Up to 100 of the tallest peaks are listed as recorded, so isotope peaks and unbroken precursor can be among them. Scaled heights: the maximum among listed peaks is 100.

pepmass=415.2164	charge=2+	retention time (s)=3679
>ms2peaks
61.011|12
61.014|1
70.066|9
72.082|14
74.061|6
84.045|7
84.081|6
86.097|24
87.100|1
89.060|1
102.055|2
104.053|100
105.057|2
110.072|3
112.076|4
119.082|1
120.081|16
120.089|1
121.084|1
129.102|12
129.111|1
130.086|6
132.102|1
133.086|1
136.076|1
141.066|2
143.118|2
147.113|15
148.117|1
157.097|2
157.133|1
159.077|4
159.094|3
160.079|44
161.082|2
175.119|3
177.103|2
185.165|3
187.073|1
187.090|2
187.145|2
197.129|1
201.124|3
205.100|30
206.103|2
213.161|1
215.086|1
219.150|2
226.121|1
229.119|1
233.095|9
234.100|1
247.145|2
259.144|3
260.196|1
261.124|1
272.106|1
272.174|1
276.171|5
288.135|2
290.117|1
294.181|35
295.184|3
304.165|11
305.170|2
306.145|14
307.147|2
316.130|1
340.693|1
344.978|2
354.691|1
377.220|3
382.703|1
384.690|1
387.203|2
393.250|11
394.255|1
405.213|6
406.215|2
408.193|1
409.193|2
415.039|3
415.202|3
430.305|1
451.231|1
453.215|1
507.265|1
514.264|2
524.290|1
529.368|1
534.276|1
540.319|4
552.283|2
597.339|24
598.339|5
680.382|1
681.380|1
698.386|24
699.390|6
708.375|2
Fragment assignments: y1+ = 147.113 | y2+ = 294.181 | y3+ = 393.250 | y4+ = 540.319 | y5+ = 597.339 | y6+ = 698.386 | b2+ = 233.095 | b3+ = 290.117 | y1-H2O+ = 129.102 | y1-NH3+ = 130.086 | y2-H2O+ = 276.171 | y6-H2O+ = 680.382 | y6-H2O++ = 340.693 | b2-H2O+ = 215.086 | b3-H2O+ = 272.106 | a2+ = 205.100 | int. TG-H2O = 141.066 | int. TG = 159.077 | int. FV-CO = 219.150 | int. FV = 247.145 | int. TGF-H2O = 288.135 | int. GFV = 304.165 | int. TGF = 306.145 | int. TGFV = 405.213 | int. GFVF = 451.231 | Imm-V = 72.082 | Imm-T = 74.061 | Imm-K-NH3 = 84.081 | Imm-M = 104.053 | Imm-F = 120.081 | Imm-M isotope = 105.057 | Imm-F isotope = 121.084 | y1+ isotope = 148.117 | a2+ isotope = 206.103 | b2+ isotope = 234.100 | y2+ isotope = 295.184 | int. GFV isotope = 305.170 | int. TGF isotope = 307.147 | y3+ isotope = 394.255 | int. TGFV isotope = 406.215 | y5+ isotope = 598.339 | y6-H2O+ isotope = 681.380 | y6+ isotope = 699.390
ID: MTGFVFK 99%
Calculated mass: 828.4204 Da
Mass error: -2.6 ppm
Matched intensity: 69%
Cleavages seen: 6 of 6
Order taken from the database: none

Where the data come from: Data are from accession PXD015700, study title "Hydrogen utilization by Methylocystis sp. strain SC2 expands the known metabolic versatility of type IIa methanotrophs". Sample origin: Methylocystis hydrogenophila. Sample conditions: strain: SC2; material: cells. For digestion, trypsin was used. Instrument = Q Exactive.